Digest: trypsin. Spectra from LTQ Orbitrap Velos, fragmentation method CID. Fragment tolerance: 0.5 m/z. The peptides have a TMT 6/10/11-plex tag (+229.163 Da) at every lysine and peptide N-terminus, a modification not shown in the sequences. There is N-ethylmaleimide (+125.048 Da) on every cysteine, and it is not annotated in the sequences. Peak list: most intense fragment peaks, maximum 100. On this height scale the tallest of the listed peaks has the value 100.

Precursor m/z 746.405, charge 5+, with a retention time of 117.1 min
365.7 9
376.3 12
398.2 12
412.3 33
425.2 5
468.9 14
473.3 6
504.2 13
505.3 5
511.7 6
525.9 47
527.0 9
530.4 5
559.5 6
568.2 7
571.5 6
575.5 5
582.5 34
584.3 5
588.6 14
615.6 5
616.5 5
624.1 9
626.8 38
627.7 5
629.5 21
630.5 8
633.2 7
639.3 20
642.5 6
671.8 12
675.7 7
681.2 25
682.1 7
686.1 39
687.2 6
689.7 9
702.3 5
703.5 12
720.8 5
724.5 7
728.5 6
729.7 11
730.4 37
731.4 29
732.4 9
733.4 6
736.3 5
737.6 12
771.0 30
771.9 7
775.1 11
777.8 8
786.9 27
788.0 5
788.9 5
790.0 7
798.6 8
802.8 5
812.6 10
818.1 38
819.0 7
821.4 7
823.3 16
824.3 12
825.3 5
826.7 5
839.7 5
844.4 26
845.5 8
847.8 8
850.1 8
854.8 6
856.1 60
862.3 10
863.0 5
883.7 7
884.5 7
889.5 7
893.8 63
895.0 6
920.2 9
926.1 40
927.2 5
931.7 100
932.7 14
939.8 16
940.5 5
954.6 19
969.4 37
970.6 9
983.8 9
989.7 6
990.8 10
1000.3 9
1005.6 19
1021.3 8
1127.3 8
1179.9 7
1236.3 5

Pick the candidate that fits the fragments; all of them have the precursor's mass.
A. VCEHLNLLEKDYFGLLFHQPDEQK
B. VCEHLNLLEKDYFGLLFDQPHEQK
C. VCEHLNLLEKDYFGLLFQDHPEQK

C

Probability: 0.99
Peak assignments: [(376.3, "y1"), (504.2, "y2"), (633.2, "y3"), (730.4, "y4"), (365.7, "y4^2"), (629.5, "y8^2"), (771.0, "y11^2"), (844.4, "y12^2"), (926.1, "y13^2"), (983.8, "y14^2"), (818.1, "y16^3"), (856.1, "y17^3"), (893.8, "y18^3"), (931.7, "y19^3"), (969.4, "y20^3"), (823.3, "b4"), (412.3, "b4^2"), (468.9, "b5^2"), (525.9, "b6^2"), (582.5, "b7^2"), (703.5, "b9^2"), (939.8, "b11^2"), (681.2, "b12^3"), (786.9, "b15^3"), (1236.3, "b16^2"), (954.6, "b19^3"), (1000.3, "b20^3"), (686.1, "b3 or y9^2"), (505.3, "y2 13C")]